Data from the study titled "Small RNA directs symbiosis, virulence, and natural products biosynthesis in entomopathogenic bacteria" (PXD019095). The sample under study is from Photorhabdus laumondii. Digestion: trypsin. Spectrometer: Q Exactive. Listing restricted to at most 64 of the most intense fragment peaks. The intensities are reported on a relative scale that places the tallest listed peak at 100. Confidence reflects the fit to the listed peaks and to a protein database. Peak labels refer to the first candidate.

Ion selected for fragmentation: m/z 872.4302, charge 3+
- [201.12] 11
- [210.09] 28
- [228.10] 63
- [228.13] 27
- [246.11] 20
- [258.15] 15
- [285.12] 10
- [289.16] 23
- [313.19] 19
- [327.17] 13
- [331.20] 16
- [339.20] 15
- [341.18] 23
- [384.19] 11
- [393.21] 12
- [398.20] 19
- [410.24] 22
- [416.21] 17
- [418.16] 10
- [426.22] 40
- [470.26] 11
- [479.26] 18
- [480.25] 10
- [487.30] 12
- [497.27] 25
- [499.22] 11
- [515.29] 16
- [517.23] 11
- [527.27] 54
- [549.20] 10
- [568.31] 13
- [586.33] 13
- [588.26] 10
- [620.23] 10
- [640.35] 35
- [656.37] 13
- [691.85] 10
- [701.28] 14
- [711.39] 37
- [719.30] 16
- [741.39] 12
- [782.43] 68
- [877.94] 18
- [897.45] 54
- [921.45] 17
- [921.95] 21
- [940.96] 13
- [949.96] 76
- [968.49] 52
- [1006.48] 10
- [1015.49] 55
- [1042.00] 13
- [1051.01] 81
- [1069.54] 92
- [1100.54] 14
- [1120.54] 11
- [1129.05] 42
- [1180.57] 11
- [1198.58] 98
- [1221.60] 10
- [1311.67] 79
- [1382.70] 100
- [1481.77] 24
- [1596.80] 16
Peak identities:
y_2 +NR: 289.16
y_3 +H: 426.22
y_4 +T: 527.27
y_5 +L: 640.35
y_6 +A: 711.39
y_7 +A: 782.43
y_8 +D: 897.45
y_9 +A: 968.49
y_10 +T: 1069.54
y_11 +E: 1198.58
y_12 +L: 1311.67
y_13 +A: 1382.70
y_13^2+: 691.85
y_14 +V: 1481.77
y_14^2+: 741.39
y_15 +D: 1596.80
y_17^2+ +GT: 877.94
y_18^2+ +S: 921.45
y_19^2+ +G: 949.96
y_20^2+ +M: 1015.49
y_21^2+ +A: 1051.01
y_22^2+ +V: 1100.54
y_23^2+ +G: 1129.05
b_3 +ASS: 246.11
b_5 +IG: 416.21
b_6 +V: 515.29
y_11-H2O: 1180.57
y_19-H2O^2+: 940.96
y_20-H2O^2+: 1006.48
y_21-H2O^2+: 1042.00
y_23-NH3^2+: 1120.54
b_3-H2O: 228.10
b_4-H2O: 341.18
b_5-H2O: 398.20
b_6-H2O: 497.27
b_7-H2O: 568.31
internal SI: 201.12
internal GVA: 228.13
internal SIG: 258.15
y_18^2+ iso1: 921.95
Candidates, best first: {"ASSIGVAMGSGTDVALETADAALTHNR": "99%"}
Explained intensity: 81%
Bond coverage: 22 of 26
From protein: P-type Zn(2+) transporter (GPY51_18975, A0A6L9JVT8)
Neutral mass: 2614.269 Da